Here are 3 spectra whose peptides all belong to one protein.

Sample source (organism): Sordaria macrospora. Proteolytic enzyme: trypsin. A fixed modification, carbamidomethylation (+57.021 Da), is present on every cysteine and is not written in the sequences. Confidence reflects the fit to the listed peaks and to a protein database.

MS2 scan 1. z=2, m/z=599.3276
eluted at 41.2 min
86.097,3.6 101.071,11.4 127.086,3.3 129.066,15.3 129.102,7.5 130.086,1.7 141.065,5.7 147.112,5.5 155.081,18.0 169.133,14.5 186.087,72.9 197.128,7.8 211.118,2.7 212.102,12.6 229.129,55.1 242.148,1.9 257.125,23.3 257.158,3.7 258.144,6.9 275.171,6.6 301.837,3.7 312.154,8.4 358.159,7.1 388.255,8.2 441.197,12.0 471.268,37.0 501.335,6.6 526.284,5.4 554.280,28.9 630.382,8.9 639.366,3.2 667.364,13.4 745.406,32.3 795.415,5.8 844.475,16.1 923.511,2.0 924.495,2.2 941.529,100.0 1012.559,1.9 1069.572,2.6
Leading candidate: GAGAPVDELIQK, probability 99%
Fragment ions:
86.097: L/I immonium
101.071: a(2)
129.066: b(2)
129.102: y(1)-H2O
130.086: y(1)-NH3
147.112: y(1)
169.133: int PV-CO
186.087: b(3)
197.128: int PV
229.129: a(4)
242.148: int IQ
257.125: b(4)
257.158: y(2)-H2O
258.144: y(2)-NH3
275.171: y(2)
312.154: int PVD
358.159: int DEL
388.255: y(3)
441.197: int PVDE
471.268: y(8) 2+
501.335: y(4)
554.280: int PVDEL
630.382: y(5)
667.364: int PVDELI
745.406: y(6)
844.475: y(7)
923.511: y(8)-H2O
924.495: y(8)-NH3
941.529: y(8)
1012.559: y(9)

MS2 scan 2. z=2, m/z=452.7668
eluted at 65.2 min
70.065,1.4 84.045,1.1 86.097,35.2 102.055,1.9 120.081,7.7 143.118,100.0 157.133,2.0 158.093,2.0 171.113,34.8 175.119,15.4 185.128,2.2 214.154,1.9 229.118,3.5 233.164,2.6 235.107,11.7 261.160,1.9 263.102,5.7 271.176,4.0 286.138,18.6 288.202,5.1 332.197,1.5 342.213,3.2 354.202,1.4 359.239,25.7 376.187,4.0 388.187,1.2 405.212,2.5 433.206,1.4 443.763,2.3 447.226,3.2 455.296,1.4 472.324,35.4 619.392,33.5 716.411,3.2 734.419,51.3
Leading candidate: GLDFLAIR, probability 99%
Fragment ions:
86.097: L/I immonium
120.081: F immonium
143.118: a(2)
157.133: int LA-CO
158.093: y(1)-NH3
171.113: b(2)
175.119: y(1)
185.128: int LA
229.118: int LD
233.164: int FL-CO
235.107: int DF-CO
261.160: int FL
263.102: int DF
271.176: y(2)-NH3
286.138: b(3)
288.202: y(2)
332.197: int FLA
342.213: y(3)-NH3
359.239: y(3)
376.187: int LDF
405.212: a(4)
433.206: b(4)
443.763: prec-H2O 2+
447.226: int DFLA
455.296: y(4)-NH3
472.324: y(4)
619.392: y(5)
716.411: y(6)-H2O
734.419: y(6)

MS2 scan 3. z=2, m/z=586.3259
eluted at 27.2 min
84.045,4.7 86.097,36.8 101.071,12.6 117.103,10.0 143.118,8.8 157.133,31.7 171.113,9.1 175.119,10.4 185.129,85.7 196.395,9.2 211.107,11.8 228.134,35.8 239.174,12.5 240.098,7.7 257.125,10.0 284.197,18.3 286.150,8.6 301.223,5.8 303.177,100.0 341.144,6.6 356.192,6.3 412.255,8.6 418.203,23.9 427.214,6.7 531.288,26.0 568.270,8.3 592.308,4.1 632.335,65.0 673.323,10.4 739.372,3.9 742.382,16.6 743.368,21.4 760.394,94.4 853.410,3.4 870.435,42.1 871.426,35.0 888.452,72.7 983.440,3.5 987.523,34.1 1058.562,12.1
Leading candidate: LAVQQTLDQR, probability 99%
Fragment ions:
84.045: Q-NH3 immonium
86.097: L/I immonium
101.071: Q immonium
143.118: int AV-CO
157.133: a(2)
171.113: int AV
175.119: y(1)
185.129: b(2)
228.134: int VQ
257.125: int QQ
284.197: b(3)
286.150: y(2)-NH3
303.177: y(2)
356.192: int VQQ
412.255: b(4)
418.203: y(3)
531.288: y(4)
632.335: y(5)
742.382: y(6)-H2O
743.368: y(6)-NH3
760.394: y(6)
870.435: y(7)-H2O
871.426: y(7)-NH3
888.452: y(7)
987.523: y(8)
1058.562: y(9)

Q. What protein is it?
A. type I protein arginine methyltransferase (SMACR_02391, A0A8S8ZPJ7).

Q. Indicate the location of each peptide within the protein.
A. GLDFLAIR (74-81), GAGAPVDELIQK (157-168), LAVQQTLDQR (188-197).

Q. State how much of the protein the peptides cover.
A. The coverage comes to 30 of 589 residues, or 5%.